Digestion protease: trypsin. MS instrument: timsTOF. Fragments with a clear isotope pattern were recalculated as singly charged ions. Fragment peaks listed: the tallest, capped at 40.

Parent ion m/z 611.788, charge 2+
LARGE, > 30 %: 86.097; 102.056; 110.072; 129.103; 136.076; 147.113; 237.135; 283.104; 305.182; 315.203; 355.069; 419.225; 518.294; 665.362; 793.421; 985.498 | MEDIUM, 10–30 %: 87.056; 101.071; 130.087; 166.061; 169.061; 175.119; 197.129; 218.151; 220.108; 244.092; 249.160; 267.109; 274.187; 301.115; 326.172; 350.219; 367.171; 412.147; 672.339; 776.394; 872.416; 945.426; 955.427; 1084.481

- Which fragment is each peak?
  y(1)+ (147.113); y(2)+ (218.151); y(3)+ (305.182); y(4)+ (419.225); y(5)+ (518.294); y(6)+ (665.362); y(7)+ (793.421); b(3)+ (301.115); y(1)-H2O+ (129.103); y(1)-NH3+ (130.087); y(7)-NH3+ (776.394); b(2)-H2O+ (169.061); b(3)-H2O+ (283.104); b(4)-H2O+ (412.147); a(1)+ (102.056); imm(N) (87.056); imm(Q) (101.071)

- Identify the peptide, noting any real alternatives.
  EGNEQFVNSAK
Confidence in the match: very strong